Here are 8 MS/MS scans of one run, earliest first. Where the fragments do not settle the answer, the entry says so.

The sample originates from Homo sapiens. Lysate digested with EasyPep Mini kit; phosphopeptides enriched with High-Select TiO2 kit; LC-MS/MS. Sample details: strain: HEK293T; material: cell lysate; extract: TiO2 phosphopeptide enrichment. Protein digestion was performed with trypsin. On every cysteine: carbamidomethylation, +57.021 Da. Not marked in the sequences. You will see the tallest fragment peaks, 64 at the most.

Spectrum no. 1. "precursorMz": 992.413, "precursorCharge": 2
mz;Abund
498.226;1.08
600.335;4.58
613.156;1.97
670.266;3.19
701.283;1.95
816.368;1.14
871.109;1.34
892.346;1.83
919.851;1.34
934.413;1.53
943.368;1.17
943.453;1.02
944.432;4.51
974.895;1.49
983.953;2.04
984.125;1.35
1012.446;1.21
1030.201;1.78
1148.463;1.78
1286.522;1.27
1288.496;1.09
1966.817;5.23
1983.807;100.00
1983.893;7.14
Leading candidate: THCVGDSQSSASS[Phospho]PPATSK
Posterior probability: 0.35
Next best: THCVGDSQSSAS[Phospho]SPPATSK (0.10); THCVGDSQSS[Phospho]ASSPPATSK (0.10)
Too few site-determining ions to place the modification firmly.
Annotation (best match): 600.335 -> y6; 670.266 -> b6; 1012.446 -> y10; 1286.522 -> b13-98; 1983.807 -> p

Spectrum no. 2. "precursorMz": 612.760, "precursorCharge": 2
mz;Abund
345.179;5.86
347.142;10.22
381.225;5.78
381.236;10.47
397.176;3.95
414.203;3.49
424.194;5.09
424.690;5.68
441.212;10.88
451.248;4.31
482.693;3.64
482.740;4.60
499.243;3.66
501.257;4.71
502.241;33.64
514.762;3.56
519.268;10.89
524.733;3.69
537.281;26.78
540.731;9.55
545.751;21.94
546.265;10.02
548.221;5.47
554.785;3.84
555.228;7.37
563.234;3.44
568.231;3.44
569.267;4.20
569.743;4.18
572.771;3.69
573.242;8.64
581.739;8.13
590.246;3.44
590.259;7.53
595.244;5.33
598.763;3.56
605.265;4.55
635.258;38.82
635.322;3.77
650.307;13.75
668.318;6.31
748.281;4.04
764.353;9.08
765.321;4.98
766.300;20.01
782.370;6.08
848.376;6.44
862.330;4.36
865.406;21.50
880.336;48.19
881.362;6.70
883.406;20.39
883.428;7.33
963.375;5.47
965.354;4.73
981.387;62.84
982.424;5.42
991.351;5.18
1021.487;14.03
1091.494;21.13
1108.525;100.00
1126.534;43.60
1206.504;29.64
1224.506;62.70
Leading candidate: SGVTNMSS[Phospho]PHK
Posterior probability: 0.99
Annotation: 345.179 -> b4; 381.225 -> y3; 441.212 -> b5-18; 537.281 -> y5-98; 540.731 -> y9^2+; 548.221 -> y4; 573.242 -> b6-17; 590.259 -> b6; 635.258 -> y5; 668.318 -> y6-98; 748.281 -> y6-18; 766.300 -> y6; 782.370 -> y7-98; 862.330 -> y7-18; 880.336 -> y7; 883.406 -> y8-98; 963.375 -> y8-18; 981.387 -> y8; 1224.506 -> p

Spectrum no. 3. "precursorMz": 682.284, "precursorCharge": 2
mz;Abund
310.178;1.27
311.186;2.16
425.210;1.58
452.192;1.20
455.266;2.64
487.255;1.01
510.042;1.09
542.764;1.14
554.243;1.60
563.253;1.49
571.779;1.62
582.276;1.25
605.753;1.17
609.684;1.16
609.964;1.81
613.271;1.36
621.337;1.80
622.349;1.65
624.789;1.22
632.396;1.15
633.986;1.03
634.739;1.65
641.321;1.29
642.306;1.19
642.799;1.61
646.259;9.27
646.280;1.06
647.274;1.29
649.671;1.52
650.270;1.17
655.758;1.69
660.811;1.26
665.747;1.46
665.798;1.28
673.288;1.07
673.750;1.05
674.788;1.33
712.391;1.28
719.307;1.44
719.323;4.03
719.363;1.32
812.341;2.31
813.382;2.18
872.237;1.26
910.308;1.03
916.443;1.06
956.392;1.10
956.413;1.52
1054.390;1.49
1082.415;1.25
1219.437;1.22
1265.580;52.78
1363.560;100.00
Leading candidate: SREGNS[Phospho]VEDYK
Posterior probability: 0.60
Next best: S[Phospho]REGNSVEDYK (0.30)
Too few site-determining ions to place the modification firmly.
Annotation (best match): 310.178 -> y2; 425.210 -> y3; 554.243 -> y4; 613.271 -> b6-98; 956.413 -> b9-98; 1054.390 -> b9; 1363.560 -> p

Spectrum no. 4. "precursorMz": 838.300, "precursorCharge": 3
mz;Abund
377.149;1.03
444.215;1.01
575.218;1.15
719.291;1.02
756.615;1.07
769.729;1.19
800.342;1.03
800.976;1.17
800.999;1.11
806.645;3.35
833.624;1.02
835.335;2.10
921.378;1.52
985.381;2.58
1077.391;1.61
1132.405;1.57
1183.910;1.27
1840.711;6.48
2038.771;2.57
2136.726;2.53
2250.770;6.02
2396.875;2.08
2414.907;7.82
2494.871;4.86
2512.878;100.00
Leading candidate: FNDS[Phospho]EGDDTEETEDY[Phospho]RQFR
Posterior probability: 0.45
Next best: FNDS[Phospho]EGDDTEET[Phospho]EDYRQFR (0.05); FNDS[Phospho]EGDDT[Phospho]EETEDYRQFR (0.05)
Too few site-determining ions to place the modification firmly.
Annotation (best match): 377.149 -> b3; 575.218 -> b5-98; 985.381 -> y15^2+; 1077.391 -> y17-98^2+; 1840.711 -> y14; 2038.771 -> y16-98; 2136.726 -> y16; 2512.878 -> p

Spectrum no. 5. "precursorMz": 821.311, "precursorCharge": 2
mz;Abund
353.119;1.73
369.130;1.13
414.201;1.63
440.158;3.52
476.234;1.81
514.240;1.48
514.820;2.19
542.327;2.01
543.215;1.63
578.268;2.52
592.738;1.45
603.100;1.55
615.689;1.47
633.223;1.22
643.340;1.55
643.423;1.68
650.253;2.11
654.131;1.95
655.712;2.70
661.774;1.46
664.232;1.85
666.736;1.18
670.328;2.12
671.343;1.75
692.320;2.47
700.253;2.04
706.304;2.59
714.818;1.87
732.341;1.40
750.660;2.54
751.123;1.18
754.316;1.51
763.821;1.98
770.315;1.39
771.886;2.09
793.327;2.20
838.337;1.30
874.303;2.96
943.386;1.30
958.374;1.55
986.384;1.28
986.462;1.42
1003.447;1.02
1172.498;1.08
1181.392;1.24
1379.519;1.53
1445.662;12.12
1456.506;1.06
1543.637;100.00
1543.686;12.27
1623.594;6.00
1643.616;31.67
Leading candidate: KGS[Phospho]STDIS[Phospho]EDWEK
Posterior probability: 0.45
Next best: KGSS[Phospho]TDIS[Phospho]EDWEK (0.25); KGSST[Phospho]DIS[Phospho]EDWEK (0.15)
Too few site-determining ions to place the modification firmly.
Annotation (best match): 353.119 -> b3; 440.158 -> b4; 592.738 -> y9-18^2+; 671.343 -> b7-98; 706.304 -> y5; 838.337 -> b8-98; 986.384 -> y7; 1003.447 -> y8-98; 1456.506 -> y11

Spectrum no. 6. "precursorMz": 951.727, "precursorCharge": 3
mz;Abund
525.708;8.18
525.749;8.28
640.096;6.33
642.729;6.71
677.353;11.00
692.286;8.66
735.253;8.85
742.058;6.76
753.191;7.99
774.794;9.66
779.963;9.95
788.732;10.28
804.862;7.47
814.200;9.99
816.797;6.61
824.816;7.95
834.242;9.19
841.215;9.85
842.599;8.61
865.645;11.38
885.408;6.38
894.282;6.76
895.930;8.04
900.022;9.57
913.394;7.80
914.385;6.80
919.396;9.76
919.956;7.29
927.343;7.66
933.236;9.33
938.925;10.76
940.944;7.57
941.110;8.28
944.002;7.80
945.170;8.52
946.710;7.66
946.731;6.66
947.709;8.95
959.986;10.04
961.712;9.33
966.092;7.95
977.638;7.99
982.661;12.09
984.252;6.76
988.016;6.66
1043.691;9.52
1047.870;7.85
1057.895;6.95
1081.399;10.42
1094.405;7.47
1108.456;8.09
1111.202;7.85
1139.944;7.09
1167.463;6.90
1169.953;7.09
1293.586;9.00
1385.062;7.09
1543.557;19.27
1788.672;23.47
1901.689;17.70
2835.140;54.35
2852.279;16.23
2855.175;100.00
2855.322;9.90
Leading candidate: QTS[Phospho]NRS[Phospho]EPSGEINIDSSGETVGSGER
Posterior probability: 0.15
Next best: QT[Phospho]SNRS[Phospho]EPSGEINIDSSGETVGSGER (0.10); QTSNRS[Phospho]EPS[Phospho]GEINIDSSGETVGSGER (0.10); QTS[Phospho]NRSEPS[Phospho]GEINIDSSGETVGSGER (0.10)
Too few site-determining ions to place the modification firmly.
Annotation (best match): 834.242 -> b6; 1293.586 -> y13; 1543.557 -> b13-17; 1788.672 -> b15

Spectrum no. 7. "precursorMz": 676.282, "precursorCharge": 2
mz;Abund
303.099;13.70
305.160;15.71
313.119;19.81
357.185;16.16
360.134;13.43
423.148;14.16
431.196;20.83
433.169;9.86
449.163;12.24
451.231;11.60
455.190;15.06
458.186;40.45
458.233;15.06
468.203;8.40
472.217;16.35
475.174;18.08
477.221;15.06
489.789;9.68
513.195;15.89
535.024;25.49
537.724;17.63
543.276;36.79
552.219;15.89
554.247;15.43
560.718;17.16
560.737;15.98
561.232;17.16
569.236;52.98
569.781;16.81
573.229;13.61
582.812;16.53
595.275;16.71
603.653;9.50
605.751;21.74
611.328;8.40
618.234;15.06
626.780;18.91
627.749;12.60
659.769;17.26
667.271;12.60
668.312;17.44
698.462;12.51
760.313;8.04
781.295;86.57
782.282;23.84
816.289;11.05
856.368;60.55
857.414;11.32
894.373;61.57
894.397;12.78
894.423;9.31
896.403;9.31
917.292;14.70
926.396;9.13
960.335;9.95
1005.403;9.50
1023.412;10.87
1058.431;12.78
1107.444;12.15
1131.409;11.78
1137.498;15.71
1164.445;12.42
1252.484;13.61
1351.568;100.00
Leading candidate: VDDQIY[Phospho]SEFR
Posterior probability: 0.75
Next best: VDDQIYS[Phospho]EFR (0.20)
Too few site-determining ions to place the modification firmly.
Annotation (best match): 305.160 -> y2-17; 451.231 -> y3; 458.186 -> b4; 554.247 -> b5-17; 560.718 -> y8-17^2+; 569.236 -> y8^2+; 618.234 -> y9-17^2+; 667.271 -> p-18^2+; 781.295 -> y5; 894.373 -> y6; 1005.403 -> y7-17; 1252.484 -> y9

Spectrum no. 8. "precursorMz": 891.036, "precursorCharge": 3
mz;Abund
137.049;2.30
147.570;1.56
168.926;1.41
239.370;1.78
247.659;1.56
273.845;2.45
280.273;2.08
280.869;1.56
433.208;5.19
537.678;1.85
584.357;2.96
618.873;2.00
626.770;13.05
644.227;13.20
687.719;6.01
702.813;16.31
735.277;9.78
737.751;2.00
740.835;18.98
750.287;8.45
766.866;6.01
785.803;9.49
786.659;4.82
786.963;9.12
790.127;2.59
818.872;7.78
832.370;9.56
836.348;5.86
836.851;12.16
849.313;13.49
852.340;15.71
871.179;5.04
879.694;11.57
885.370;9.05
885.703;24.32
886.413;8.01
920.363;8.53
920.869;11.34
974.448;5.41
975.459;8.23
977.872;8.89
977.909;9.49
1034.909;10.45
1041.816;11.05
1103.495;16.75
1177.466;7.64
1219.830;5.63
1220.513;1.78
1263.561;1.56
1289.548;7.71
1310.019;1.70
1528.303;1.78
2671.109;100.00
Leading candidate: RSAS[Phospho]PDDDLGSSNWEAADLGNEER
Posterior probability: 0.30
Next best: RSASPDDDLGSS[Phospho]NWEAADLGNEER (0.15); RSASPDDDLGS[Phospho]SNWEAADLGNEER (0.10); RS[Phospho]ASPDDDLGSSNWEAADLGNEER (0.05)
Too few site-determining ions to place the modification firmly.
Annotation (best match): 433.208 -> y3; 832.370 -> y7; 849.313 -> b15^2+; 885.370 -> p-17^3+; 885.703 -> p-17^3+ M+1; 920.363 -> b17^2+; 920.869 -> b17^2+ M+1; 974.448 -> y9; 977.872 -> b18^2+; 1103.495 -> y10